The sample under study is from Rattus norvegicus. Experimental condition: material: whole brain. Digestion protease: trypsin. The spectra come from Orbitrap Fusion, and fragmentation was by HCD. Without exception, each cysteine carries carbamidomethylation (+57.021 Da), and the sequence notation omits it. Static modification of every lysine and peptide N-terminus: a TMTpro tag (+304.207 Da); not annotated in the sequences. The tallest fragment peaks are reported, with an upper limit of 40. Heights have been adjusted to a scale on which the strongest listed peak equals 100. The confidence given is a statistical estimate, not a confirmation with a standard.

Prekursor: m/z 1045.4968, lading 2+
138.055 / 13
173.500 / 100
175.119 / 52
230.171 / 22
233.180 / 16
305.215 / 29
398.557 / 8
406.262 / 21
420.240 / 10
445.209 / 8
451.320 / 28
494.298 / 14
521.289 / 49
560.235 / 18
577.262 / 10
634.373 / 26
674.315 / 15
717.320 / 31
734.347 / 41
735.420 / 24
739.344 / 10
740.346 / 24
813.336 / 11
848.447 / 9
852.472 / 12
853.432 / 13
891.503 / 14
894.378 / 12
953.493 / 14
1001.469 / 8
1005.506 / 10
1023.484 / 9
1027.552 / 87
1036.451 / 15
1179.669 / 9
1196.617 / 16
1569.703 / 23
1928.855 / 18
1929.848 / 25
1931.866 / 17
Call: TDLTMSTAACPPSYDR
Chance of being right: 99%
Modified residues: only the fixed ones
Molecular formula: C81[13C]7H141N21[15N]2O31S2
Calculated monoisotopic mass: 2088.9781 Da
Mass error: +0.5 ppm
Explained intensity: 44%
Bond coverage: 9 of 15
Precursor neutral mass: 2088.979 Da
Fragment assignments: y1 at 175.119; y6 at 734.347; y7 at 894.378; y9 at 1036.451; y14 at 1569.703; b1 at 406.262; b2 at 521.289; b3 at 634.373; b4 at 735.420; b6 at 953.493; b9 at 1196.617; y6-17 at 717.320; b5-18 at 848.447; internal PPSY at 445.209; internal PPSYD at 560.235; intact tag at 305.215